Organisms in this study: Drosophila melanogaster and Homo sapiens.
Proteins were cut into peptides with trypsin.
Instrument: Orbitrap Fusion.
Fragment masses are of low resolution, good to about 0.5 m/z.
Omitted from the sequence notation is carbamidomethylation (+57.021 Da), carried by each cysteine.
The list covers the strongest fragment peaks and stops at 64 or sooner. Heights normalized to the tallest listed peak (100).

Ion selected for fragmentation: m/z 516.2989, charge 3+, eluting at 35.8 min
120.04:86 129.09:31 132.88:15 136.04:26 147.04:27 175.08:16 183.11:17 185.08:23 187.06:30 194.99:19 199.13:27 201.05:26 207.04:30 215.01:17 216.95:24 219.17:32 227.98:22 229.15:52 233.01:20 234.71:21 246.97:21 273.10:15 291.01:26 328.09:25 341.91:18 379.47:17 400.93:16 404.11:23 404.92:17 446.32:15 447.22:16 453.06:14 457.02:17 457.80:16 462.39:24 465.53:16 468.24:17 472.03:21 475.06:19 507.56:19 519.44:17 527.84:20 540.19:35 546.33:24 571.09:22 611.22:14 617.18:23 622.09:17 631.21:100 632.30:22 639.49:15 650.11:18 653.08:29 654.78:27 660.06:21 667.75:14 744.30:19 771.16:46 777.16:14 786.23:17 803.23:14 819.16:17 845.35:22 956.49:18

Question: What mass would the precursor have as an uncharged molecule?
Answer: 1545.875 Da [(m/z − 1.00728) × 3].

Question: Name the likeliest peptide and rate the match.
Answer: IDVFVQTLLNLGSK
Estimated confidence: confident, 99%
Alternative assignments: nothing close

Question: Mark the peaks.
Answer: 147.04 = y1, 291.01 = y3, 404.11 = y4, 631.21 = y6, 744.30 = y7, 845.35 = y8, 660.06 = y12^2+, 328.09 = b3, 475.06 = b4, 803.23 = b7, 216.95 = y2-NH3, 201.05 = a2, 229.15 = b2 or b4-H2O^2+, 120.04 = F immonium, 632.30 = y6 iso1

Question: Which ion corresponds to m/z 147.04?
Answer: The peak at m/z 147.04 comes from y1, that is, the last residue (K), charge 1+.

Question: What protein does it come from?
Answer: Nuclear cap-binding protein subunit 1 (Cbp80, Q7K4N3, Drosophila melanogaster), residues 547 to 560.

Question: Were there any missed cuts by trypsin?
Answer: There are none.

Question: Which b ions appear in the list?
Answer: b3, b4 and b7.